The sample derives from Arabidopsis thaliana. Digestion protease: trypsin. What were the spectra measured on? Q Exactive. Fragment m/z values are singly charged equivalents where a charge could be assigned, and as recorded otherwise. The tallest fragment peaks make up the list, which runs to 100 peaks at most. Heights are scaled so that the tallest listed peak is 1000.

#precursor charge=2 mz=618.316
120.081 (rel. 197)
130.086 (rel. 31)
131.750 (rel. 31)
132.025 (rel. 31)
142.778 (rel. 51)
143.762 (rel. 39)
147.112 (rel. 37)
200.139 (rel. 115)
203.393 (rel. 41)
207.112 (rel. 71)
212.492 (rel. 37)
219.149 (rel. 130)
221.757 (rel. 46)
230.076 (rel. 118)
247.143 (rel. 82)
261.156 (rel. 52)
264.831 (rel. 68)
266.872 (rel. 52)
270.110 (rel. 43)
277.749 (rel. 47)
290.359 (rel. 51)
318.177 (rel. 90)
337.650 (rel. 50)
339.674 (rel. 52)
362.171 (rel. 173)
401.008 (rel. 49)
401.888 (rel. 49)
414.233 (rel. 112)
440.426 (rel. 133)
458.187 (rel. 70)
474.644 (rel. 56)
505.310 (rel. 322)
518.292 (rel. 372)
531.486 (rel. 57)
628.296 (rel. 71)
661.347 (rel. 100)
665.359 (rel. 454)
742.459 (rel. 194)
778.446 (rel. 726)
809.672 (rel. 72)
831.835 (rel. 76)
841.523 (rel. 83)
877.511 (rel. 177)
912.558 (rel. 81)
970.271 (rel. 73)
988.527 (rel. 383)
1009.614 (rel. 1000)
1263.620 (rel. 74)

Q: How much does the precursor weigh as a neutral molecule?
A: 1234.617 Da. Working: subtract the proton mass 1.00728 from the m/z, then multiply by 2.

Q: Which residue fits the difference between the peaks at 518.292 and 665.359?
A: Between the peaks lies a gap of 147.067, matching phenylalanine (F), for which the residue mass is 147.068.

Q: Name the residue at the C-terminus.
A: Lysine, symbol K.

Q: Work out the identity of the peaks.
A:
- 778.446: y7
- 665.359: y6
- 518.292: y5
- 120.081: immonium F
- 877.511: y8
- 230.076: b3
- 414.233: y4-NH3
- 318.177: y3
- 458.187: b5
- 147.112: y1
- 130.086: y1-NH3

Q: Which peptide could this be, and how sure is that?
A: GGDEVIFSLNGK
Conf.: 0.99
Other possibilities: none

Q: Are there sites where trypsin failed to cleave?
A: Zero.